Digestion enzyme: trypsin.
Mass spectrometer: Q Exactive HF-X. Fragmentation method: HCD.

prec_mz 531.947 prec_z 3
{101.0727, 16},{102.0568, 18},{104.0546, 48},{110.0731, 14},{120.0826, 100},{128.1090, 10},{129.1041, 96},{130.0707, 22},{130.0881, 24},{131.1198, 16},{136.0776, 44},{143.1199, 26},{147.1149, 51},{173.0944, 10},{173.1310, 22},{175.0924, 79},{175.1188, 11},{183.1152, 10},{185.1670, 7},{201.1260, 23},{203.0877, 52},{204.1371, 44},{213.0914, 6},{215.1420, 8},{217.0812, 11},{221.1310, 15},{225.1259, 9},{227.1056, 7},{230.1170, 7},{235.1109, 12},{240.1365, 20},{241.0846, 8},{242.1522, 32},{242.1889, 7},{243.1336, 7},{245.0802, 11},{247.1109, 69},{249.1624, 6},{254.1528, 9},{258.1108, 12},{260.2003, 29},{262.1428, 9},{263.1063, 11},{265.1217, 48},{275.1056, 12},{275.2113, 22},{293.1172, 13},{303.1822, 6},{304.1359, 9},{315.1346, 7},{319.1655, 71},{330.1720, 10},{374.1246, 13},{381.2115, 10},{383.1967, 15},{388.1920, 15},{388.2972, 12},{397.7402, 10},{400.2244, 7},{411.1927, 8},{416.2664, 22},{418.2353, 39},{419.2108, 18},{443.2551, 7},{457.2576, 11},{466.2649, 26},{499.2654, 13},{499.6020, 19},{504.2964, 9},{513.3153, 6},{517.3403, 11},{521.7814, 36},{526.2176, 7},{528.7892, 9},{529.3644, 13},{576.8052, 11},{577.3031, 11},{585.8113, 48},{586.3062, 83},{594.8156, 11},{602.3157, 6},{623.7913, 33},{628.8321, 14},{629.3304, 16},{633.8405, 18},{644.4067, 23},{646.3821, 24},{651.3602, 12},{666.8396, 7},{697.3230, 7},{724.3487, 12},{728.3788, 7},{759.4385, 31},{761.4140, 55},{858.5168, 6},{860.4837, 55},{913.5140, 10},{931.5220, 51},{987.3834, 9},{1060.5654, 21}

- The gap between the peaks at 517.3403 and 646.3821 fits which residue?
  A gap of 129.0418 fits glutamate (E), residue mass 129.0426.

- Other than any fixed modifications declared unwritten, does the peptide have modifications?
  None to report.

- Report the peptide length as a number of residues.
  It contains 13 residues.

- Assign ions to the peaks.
  129.1041: y1-H2O, 586.3062: y10-NH3 2+, 761.4140: y6, 931.5220: y8, 147.1149: y1, 585.8113: y10-H2O 2+, 265.1217: a2, 136.0776: imm. Y, 521.7814: y9-H2O 2+, 466.2649: y8 2+, 130.0881: y1-NH3, 646.3821: y5, 275.2113: y2, 1060.5654: y9, 102.0568: a1, 101.0727: imm. Q, 388.1920: b3-H2O, 374.1246: int. DEE, 293.1172: b2, 275.1056: b2-H2O, 651.3602: y11 2+, 388.2972: y3, 594.8156: y10 2+, 517.3403: y4, 457.2576: y8-H2O 2+, 381.2115: y6 2+, 913.5140: y8-H2O, 315.1346: int. QEG

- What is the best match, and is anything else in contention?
  EYLQEGIDEEIKK
Estimated confidence: 99%

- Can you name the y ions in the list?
  y1, y2, y3, y4, y5, y6, y8, y9, y10 and y11.

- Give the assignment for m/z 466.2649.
  Ion y8 2+ is the peak at m/z 466.2649: the last 8 residues (GIDEEIKK), charge 2+.